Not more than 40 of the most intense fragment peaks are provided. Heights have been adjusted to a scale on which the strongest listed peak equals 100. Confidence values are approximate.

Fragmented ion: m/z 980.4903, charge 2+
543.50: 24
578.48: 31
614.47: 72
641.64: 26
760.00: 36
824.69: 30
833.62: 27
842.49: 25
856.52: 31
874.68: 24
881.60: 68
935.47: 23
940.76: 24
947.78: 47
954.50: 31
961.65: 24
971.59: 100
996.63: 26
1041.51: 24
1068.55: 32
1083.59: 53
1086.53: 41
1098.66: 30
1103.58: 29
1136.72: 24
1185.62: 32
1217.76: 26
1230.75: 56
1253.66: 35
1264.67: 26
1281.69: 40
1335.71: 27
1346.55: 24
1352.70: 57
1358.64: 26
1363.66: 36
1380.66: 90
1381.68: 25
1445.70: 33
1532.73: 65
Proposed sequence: INSISSQFSDGPIPSPSAR - 0.99
Modifications: none
Monoisotopic mass: 1958.9698 Da
Explained intensity: 39%
Cleavages seen: 9 of 18
From protein: Receptor-type tyrosine-protein phosphatase N2 (PTPRN2, A0ABM5GMW9)
Observed mass: 1958.966 Da
Fragment matches:
614.47 y6
824.69 y8
881.60 y9
971.59 prec-H2O++
996.63 y10
1083.59 y11
1136.72 b11
1230.75 y12
1346.55 b13
1358.64 y13
1445.70 y14
1532.73 y15

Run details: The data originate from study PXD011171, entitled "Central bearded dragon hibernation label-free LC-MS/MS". Organism(s): Pogona vitticeps. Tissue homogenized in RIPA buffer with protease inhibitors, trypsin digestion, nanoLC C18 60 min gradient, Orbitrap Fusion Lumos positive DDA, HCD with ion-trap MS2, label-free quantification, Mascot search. Proteins were digested with trypsin. The mass spectrometer used for acquisition was Orbitrap Fusion Lumos. Fragment tolerance: 0.5 m/z.